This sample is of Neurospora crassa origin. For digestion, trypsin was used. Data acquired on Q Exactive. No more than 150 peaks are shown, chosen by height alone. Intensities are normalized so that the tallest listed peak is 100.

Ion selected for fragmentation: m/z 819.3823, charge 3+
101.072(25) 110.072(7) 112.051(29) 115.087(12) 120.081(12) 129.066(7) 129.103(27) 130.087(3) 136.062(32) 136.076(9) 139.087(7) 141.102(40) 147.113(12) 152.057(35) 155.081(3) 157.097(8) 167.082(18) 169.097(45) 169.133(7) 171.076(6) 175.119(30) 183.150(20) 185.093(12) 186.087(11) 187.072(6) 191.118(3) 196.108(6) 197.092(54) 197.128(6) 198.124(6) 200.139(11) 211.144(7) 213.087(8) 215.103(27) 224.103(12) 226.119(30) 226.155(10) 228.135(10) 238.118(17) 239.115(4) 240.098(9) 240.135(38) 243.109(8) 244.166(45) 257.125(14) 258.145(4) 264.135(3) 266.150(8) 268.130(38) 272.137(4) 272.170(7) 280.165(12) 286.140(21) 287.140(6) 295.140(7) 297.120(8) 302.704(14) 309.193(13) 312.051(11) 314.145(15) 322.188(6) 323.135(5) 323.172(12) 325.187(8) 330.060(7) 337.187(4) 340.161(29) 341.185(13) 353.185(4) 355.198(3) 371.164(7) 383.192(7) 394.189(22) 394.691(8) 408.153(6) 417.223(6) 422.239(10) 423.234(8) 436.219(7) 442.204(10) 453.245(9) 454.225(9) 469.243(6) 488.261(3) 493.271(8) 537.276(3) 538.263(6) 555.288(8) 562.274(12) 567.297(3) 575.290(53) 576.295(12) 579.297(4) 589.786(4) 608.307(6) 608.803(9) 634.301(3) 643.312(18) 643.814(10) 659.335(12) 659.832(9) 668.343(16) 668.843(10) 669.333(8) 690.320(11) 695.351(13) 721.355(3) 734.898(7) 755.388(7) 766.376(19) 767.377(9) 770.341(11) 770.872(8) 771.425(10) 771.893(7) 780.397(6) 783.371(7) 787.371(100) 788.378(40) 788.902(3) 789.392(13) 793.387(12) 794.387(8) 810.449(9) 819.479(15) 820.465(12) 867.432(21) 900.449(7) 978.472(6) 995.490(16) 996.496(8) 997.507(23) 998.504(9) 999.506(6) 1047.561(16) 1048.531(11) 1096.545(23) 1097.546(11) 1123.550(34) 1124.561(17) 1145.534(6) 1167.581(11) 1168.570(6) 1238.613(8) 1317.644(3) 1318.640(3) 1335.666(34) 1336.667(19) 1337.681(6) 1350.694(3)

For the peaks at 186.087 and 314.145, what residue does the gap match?
The observed gap, 128.058, agrees with the residue mass of glutamine (Q), 128.059.

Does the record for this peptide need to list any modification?
Yes, it has phosphorylation on S13.

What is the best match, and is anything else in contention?
#1 ANQQLNNPQNIGS[Phospho]PLPDSAQNR: 99%

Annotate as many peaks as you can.
y1+: 175.119
y3+: 417.223
y4+: 488.261
y5+: 575.290
y6+: 690.320
y7+: 787.371
y7++: 394.189
y8+: 900.449
y9+: 997.507
b2+: 186.087
b3+: 314.145
b4+: 442.204
b5+: 555.288
b6+: 669.333
b7+: 783.371
y2-NH3+: 272.137
y7-NH3+: 770.341
y11-H3PO4+: 1123.550
y11-H3PO4++: 562.274
b3-NH3+: 297.120
b5-H2O+: 537.276
b5-NH3+: 538.263
int(NPQ): 340.161
int(PQNI): 453.245
Imm-Q: 101.072
y7++ isotope: 394.691
y5+ isotope: 576.295
y7+ isotope: 788.378
y9+ isotope: 998.504
y9+ 2nd isotope: 999.506
y11-H3PO4+ isotope: 1124.561

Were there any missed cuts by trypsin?
Zero missed sites.

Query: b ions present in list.
b2, b3, b4, b5, b6 and b7.